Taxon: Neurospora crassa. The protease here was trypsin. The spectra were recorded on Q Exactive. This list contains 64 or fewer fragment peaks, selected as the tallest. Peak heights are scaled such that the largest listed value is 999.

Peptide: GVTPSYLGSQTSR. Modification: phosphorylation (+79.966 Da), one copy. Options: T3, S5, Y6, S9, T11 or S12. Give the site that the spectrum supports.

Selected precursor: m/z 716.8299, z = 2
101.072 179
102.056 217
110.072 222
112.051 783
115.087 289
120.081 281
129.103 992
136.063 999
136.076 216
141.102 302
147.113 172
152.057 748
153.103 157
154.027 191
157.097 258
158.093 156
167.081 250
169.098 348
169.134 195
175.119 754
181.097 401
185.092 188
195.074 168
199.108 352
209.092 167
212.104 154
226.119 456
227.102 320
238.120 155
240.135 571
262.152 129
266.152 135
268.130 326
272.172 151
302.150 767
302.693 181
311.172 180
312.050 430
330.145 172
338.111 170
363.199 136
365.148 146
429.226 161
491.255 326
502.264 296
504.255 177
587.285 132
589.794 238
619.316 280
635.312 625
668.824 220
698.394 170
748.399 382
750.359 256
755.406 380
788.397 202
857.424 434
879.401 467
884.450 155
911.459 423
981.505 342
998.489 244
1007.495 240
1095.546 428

The site is T3, and the peptide is written GVT(ph)PSYLGSQTSR. T3, not S5, is consistent with b3 at 338.111, y9 at 998.489 and y10 at 1095.546. Judged by y8 at 911.459, y9 at 998.489 and y10 at 1095.546, the fit is to T3 and not to Y6. Checked against y6 at 635.312, y8 at 911.459 and y10 at 1095.546: T3 fits, no fit for S9.

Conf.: high, 99%
Identified fragments: y1 (175.12), y2 (262.15), y3 (363.20), y4 (491.26), y6 (635.31), y7 (748.40), y8 (911.46), y9 (998.49), y10 (1095.55), b2 (157.10), b3 (338.11), y1-NH3 (158.09), y11-H3PO4²⁺ (589.79), b3-H3PO4 (240.14), b6-H3PO4 (587.29), a2 (129.10), immonium Q (101.07), immonium Y (136.08)